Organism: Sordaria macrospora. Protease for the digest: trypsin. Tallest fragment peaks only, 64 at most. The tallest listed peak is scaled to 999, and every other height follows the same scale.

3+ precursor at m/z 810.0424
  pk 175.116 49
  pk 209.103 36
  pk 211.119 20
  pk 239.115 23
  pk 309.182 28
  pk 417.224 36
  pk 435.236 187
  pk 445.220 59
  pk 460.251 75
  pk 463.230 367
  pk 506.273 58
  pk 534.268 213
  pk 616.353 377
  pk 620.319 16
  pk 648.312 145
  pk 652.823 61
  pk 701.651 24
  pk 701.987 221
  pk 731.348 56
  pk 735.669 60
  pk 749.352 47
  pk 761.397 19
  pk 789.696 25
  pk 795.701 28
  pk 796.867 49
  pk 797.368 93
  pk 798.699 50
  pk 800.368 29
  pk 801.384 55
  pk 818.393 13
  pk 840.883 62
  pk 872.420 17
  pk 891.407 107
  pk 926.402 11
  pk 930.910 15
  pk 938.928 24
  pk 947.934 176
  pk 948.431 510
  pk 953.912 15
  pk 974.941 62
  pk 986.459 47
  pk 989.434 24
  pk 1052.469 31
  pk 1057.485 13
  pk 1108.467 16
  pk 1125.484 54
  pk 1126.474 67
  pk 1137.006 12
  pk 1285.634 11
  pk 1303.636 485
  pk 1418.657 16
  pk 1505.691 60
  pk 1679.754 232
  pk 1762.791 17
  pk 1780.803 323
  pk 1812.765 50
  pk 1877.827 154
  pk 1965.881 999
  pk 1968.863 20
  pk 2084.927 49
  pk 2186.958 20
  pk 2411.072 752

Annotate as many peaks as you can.
1965.881 [y20] | 1303.636 [y13] | 616.353 [y5] | 463.230 [b4] | 1780.803 [y18] | 1679.754 [y17] | 534.268 [b5] | 435.236 [a4] | 947.934 [y19^2] | 1877.827 [y19-17] | 648.312 [b6] | 797.368 [y16^2 M+1] | 460.251 [y4] | 974.941 [y20-17^2] | 1505.691 [y15] | 506.273 [a5] | 731.348 [b7-18] | 801.384 [y7-17] | 1125.484 [b11] | 1812.765 [b19] | 175.116 [y1] | 2084.927 [y21-18] | 796.867 [y16^2] | 986.459 [y9-17] | 749.352 [b7] | 209.103 [int. HA] | 701.651 [y21^3] | 938.928 [y19-18^2] | 239.115 [int. TH] | 1968.863 [b20] | 211.119 [int. TH-28] | 2186.958 [y22-17] | 872.420 [y8-17] | 1762.791 [y18-18] | 620.319 [a6] | 1418.657 [y14] | 1285.634 [y13-18]

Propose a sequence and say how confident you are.
[Gln->pyro-Glu]-QLTHANTSSSDAGTANASDRPSTR
Match probability: 99%